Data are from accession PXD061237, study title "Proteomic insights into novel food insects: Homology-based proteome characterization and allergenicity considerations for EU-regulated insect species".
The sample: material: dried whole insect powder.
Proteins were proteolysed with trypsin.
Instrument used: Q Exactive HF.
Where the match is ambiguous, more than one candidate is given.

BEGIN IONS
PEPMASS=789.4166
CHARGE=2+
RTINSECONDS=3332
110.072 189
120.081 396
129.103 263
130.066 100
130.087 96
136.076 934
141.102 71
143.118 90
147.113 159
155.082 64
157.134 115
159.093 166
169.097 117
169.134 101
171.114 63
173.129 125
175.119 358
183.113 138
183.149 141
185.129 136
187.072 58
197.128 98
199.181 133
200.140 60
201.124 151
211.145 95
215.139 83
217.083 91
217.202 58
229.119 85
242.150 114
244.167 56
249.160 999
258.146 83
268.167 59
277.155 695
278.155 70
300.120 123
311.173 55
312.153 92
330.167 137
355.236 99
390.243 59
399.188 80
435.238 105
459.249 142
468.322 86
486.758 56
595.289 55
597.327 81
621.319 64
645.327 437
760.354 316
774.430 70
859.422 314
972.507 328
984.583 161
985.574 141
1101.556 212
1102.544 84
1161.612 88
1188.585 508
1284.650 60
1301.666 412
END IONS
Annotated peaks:
- y1, 175.12
- y3, 459.25
- y4, 645.33
- y5, 760.35
- y6, 859.42
- y7, 972.51
- y7²⁺, 486.76
- y8, 1101.56
- y9, 1188.59
- y10, 1301.67
- b2, 277.16
- b3, 390.24
- y10-NH3, 1284.65
- a2, 249.16
- int LS-CO, 173.13
- int LS-H2O, 183.11
- int LS, 201.12
- int SE, 217.08
- int LSE, 330.17
- imm. H, 110.07
- imm. F, 120.08
- imm. Y, 136.08
- imm. W, 159.09
Best match: YLLSELVDWFHR - near certain
Mods: none; Explained intensity: 65%; Bonds covered: 9 of 11; Source protein: NADH dehydrogenase [ubiquinone] 1 alpha subcomplex subunit 9, mitochondrial (HERILL_LOCUS4333, A0A7R8UIE5); Precursor neutral mass: 1576.819 Da